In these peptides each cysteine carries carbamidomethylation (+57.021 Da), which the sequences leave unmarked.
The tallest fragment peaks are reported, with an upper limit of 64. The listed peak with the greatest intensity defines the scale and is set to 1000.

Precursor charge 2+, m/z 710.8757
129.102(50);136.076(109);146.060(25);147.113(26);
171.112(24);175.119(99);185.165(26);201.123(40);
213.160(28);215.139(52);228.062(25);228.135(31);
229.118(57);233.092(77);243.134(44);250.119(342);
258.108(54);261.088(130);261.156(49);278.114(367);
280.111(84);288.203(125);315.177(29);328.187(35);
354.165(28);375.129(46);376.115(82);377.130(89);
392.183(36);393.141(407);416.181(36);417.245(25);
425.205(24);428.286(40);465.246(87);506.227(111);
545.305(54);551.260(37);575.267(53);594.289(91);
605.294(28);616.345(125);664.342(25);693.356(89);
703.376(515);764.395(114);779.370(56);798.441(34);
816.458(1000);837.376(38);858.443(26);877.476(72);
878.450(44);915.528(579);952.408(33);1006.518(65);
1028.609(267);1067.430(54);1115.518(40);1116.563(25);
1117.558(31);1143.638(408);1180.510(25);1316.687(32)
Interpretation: NYDLVLSAQEIR, 0.99
PTMs: none
Intensity explained: 77%
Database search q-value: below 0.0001
Protein: Fatty acid synthase (g.38089, A0A1B6G8I5)
Location: 92-103
Peaks accounted for: Imm-Y at 136.076 | y1 at 175.119 | LV-CO internal at 185.165 | LS internal at 201.123 | LV internal at 213.160 | EI-CO internal at 215.139 | DL internal at 229.118 | EI internal at 243.134 | a2 at 250.119 | QE internal at 258.108 | b2-NH3 at 261.088 | b2 at 278.114 | y2 at 288.203 | DLV internal at 328.187 | b3-H2O at 375.129 | b3-NH3 at 376.115 | YDL internal at 392.183 | b3 at 393.141 | SAQE internal at 416.181 | y3 at 417.245 | b4 at 506.227 | y4 at 545.305 | b5 at 605.294 | y5 at 616.345 | y6 at 703.376 | y7-H2O at 798.441 | y7 at 816.458 | b8-H2O at 858.443 | y8 at 915.528 | y9 at 1028.609 | y10 at 1143.638
Further peaks fit a co-eluting peptide: MGVQEIAVEGFNK, charge 2, m/z 711.36; its peaks: y1 at 147.113 | y2 at 261.156 | y4 at 465.246 | y5 at 594.289 | y6 at 693.356 | y7 at 764.395 | y8 at 877.476 | y9 at 1006.518

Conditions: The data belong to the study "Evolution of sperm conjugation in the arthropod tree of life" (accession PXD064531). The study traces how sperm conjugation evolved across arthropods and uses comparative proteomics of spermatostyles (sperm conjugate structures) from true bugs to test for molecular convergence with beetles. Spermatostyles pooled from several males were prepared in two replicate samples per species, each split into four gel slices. Sample details: organism: Cuerna striata; material: spermatostyles (pooled from several males); extract: SDS-PAGE gel slice, in-gel tryptic digest; fraction: gel slice 2. Proteins were proteolysed with trypsin. Tandem mass spectra were obtained on Orbitrap Fusion Lumos.